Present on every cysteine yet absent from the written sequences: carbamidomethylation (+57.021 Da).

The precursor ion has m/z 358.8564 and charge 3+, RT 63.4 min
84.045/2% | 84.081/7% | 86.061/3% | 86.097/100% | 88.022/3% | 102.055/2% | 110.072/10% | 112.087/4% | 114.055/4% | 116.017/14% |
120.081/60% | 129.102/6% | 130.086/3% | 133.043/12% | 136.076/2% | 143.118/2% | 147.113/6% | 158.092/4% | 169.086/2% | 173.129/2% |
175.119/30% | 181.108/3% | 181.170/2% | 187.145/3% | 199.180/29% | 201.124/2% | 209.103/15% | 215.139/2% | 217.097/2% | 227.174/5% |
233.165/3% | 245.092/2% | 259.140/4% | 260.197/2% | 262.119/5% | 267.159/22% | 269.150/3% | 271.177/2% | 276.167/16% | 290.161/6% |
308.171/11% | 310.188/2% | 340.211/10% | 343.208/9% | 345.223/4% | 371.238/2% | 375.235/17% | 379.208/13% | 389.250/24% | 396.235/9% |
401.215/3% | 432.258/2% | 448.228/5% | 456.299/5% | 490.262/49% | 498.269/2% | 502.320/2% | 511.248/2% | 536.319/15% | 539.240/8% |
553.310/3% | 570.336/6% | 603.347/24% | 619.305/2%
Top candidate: HAVACFLTR (confidence 99%)
Formula: C47H75N15O12S | Error: +3.1 ppm | Bonds covered: 7 of 8 | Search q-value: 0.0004 | Neutral mass: 1073.547 Da
Peak identities: 86.10 (immonium L/I) | 110.07 (immonium H) | 112.09 (immonium R-NH3) | 120.08 (immonium F) | 133.04 (immonium C(cam)) | 158.09 (y1-NH3) | 175.12 (y1) | 181.11 (a2) | 187.15 (internal LT-CO) | 209.10 (b2) | 215.14 (internal LT) | 259.14 (y2-NH3) | 276.17 (y2) | 290.16 (b3-H2O) | 308.17 (b3) | 371.24 (y3-H2O) | 379.21 (b4) | 389.25 (y3) | 511.25 (a5) | 536.32 (y4) | 539.24 (b5)

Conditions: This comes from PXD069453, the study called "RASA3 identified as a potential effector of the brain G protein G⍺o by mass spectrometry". The sample derives from Mus musculus. Sample details: material: whole brain lysate immunoprecipitate; treatment: control IgG IP; extract: gel plug in-gel tryptic digest. Enzyme used for proteolysis: trypsin. Note that the data were acquired on Q Exactive Plus with HCD fragmentation.